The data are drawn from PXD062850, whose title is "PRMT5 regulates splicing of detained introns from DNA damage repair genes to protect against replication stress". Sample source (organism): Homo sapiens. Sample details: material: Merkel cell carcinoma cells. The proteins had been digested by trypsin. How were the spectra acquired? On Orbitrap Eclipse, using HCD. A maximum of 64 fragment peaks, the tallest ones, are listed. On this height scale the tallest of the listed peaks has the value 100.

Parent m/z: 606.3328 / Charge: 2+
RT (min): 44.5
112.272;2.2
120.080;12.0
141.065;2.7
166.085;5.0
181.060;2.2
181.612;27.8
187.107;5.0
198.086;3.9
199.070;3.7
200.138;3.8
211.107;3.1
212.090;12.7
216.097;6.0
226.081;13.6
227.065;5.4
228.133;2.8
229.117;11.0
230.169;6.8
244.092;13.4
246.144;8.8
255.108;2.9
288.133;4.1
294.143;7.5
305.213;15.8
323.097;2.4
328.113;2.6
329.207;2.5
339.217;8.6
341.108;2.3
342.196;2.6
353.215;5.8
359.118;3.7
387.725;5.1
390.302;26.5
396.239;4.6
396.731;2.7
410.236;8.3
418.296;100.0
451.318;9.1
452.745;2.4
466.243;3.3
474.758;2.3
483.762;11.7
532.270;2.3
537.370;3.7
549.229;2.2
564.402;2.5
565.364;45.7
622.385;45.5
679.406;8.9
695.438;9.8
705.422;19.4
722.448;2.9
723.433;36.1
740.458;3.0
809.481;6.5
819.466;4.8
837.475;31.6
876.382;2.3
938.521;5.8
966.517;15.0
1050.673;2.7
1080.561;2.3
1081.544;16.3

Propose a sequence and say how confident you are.
(tmtpro)-IFGTNENL
Match confidence: 99%

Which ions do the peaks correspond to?
- 418.296: b1
- 565.364: b2
- 622.385: b3
- 723.433: b4
- 837.475: b5
- 390.302: a1
- 705.422: b4-H2O
- 305.213: tag ion
- 966.517: b6
- 226.081: int. NE-H2O
- 244.092: int. NE
- 120.080: imm(F)
- 229.117: y2-NH3
- 695.438: a4
- 246.144: y2
- 809.481: a5
- 216.097: int. TN
- 938.521: a6
- 819.466: b5-H2O
- 198.086: int. TN-H2O
- 537.370: a2
- 228.133: y2-H2O
- 1080.561: b7

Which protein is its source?
Small integral membrane protein 27 (SMIM27, A0A1B0GUW7), residues 48 to 55.

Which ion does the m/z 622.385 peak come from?
Assignment for m/z 622.385: b3, i.e. the first 3 residues (IFG), charge 1+.